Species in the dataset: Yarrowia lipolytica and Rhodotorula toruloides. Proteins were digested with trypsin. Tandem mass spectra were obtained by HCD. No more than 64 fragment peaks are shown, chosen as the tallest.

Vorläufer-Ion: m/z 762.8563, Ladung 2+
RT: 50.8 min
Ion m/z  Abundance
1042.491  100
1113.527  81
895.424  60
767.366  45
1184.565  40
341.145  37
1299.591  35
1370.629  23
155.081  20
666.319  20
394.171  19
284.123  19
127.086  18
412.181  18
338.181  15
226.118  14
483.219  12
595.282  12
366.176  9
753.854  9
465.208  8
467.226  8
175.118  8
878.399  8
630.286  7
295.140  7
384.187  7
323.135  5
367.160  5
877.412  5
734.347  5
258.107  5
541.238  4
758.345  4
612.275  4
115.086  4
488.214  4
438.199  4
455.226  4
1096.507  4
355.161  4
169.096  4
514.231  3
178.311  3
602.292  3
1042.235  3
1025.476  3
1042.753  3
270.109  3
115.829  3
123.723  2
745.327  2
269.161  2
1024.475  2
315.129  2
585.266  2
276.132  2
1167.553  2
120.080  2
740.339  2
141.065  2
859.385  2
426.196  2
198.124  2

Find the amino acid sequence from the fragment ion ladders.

The precursor's neutral mass is 1523.698 Da, given m/z 762.8563 and charge 2+.

Take water plus a proton (19.018) as the start and read the y series from the C-terminus:
y1 175.118: +156.100 = R
y2 338.181: +163.063 = Y
y3 467.226: +129.045 = E
y4 595.282: +128.056 = Q
y5 666.319: +71.037 = A
y6 767.366: +101.047 = T
y7 895.424: +128.058 = Q
y8 1042.491: +147.067 = F
y9 1113.527: +71.036 = A
y10 1184.565: +71.038 = A
y11 1299.591: +115.026 = D
y12 1370.629: +71.038 = A
Interval from the last y ion to the full peptide (MH+): 154.08 = a gap that fits G + P (order open)

Reading the b ions from the N-terminus, with a proton (1.007) as the start:
b2 155.081: +154.074 = a gap that fits G + P (order open)
b3 226.118: +71.037 = A
b4 341.145: +115.027 = D
b5 412.181: +71.036 = A
b6 483.219: +71.038 = A
b7 630.286: +147.067 = F
b8 758.345: +128.059 = Q
b9 859.385: +101.040 = T

Sequence with mass gaps: {154.074}ADAAFQTAQEYR.

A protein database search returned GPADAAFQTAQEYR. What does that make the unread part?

- GP: calculated 154.074, observed 154.074
The peptide's calculated mass is 1523.700 Da.

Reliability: secure
Ions assigned: F immonium at 120.080, a2 at 127.086, b2 at 155.081, internal PA at 169.096, y1 at 175.118, a3 at 198.124, b3 at 226.118, internal QE at 258.107, internal FQ at 276.132, internal PAD at 284.123, b4-H2O at 323.135, y2 at 338.181, b4 at 341.145, internal PADA at 355.161, a5 at 384.187, b5-H2O at 394.171, b5 at 412.181, internal PADAA at 426.196, a6 at 455.226, b6-H2O at 465.208, y3 at 467.226, b6 at 483.219, y4 at 595.282, a7 at 602.292, b7-H2O at 612.275, b7 at 630.286, y5 at 666.319, y13^2+ at 734.347, b8-H2O at 740.339, precursor-H2O^2+ at 753.854, b8 at 758.345, y6 at 767.366, b9 at 859.385, y7-H2O at 877.412, y7-NH3 at 878.399, y7 at 895.424, y8-H2O at 1024.475, y8-H2O isotope at 1025.476, y8 at 1042.491, y9-NH3 at 1096.507, y9 at 1113.527, y10 at 1184.565, y11 at 1299.591, y12 at 1370.629